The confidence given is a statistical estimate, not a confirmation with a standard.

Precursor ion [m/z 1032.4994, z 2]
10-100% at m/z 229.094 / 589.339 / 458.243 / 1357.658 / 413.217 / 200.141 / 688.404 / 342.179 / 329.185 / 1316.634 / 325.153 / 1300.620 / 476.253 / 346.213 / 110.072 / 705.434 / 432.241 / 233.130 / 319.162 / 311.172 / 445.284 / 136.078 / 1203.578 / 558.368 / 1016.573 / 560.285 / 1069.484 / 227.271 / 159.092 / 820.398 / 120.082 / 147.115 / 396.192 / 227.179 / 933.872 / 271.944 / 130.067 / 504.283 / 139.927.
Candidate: [Carbamidomethyl]-NGIAFM[Oxidation]GPPSQAMWALGDK, 0.70 / anything else, 0.30
Peak identities:
y1 147.12
y3 319.16
y4 432.24
y7 820.40
y11 1203.58
y12 1300.62
y13 1357.66
b2 229.09
b3 342.18
b4 413.22
b5 560.29
b3-NH3 325.15
b4-NH3 396.19
imm F 120.08
imm W 159.09

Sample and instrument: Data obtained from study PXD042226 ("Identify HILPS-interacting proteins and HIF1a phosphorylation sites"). organism=Homo sapiens. Sample conditions: material: RNA pull-down eluate; treatment: bait: biotinylated antisense HILPS RNA (control). The protease here was trypsin. Fragment spectra were generated by HCD and measured on Q Exactive.